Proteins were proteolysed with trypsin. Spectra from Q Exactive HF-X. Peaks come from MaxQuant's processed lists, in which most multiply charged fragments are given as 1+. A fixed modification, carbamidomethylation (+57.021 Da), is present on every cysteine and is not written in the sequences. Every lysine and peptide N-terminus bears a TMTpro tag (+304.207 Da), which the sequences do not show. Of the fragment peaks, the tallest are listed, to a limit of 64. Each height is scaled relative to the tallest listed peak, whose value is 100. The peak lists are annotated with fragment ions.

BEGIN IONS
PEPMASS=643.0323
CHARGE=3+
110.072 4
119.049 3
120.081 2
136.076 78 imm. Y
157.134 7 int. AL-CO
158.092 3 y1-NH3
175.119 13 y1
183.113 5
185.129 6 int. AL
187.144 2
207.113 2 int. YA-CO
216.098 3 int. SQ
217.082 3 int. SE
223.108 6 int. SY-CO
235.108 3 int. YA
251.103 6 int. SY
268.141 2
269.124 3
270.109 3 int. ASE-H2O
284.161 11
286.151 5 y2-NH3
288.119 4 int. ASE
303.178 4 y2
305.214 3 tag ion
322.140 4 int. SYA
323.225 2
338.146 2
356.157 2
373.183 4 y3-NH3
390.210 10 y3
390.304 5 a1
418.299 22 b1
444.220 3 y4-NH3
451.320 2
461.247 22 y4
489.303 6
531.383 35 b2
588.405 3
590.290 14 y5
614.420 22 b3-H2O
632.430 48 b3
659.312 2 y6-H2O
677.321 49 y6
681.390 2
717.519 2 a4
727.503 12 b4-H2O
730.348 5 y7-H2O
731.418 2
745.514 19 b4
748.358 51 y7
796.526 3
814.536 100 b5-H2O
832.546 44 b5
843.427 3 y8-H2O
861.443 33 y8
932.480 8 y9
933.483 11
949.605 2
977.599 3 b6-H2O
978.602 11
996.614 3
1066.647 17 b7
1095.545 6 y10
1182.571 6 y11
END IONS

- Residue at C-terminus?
  The residue is arginine (R).

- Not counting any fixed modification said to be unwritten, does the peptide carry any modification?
  None.

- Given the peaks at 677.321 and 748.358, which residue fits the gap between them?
  The gap equals 71.037 and corresponds to alanine (A), which has a residue mass of 71.037.

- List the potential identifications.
  IITISYALASEASQR 0.99

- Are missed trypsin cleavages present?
  No, none.